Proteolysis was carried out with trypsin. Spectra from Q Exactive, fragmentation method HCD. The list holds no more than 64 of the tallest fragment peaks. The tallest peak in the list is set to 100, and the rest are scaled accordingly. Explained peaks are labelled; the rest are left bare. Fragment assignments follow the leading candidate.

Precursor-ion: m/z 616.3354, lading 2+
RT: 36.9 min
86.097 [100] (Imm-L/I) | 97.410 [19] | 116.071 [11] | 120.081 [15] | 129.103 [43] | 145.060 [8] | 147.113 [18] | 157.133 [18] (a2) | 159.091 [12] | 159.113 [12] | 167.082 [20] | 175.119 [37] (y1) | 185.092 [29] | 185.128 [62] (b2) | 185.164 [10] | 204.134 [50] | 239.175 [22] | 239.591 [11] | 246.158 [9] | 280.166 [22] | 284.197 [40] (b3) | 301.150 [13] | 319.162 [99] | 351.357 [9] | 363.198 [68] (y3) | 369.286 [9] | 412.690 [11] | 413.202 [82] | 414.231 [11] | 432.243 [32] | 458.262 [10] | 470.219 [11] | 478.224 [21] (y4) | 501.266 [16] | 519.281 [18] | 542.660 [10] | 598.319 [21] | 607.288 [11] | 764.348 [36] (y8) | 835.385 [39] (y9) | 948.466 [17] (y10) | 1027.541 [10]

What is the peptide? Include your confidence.
IAVIAGTGAN[Deamidated]STR, confident

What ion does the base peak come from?
m/z 86.097 corresponds to Imm-L/I, i.e. the immonium ion of leucine or isoleucine.

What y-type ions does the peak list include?
y1, y3, y4, y8, y9 and y10.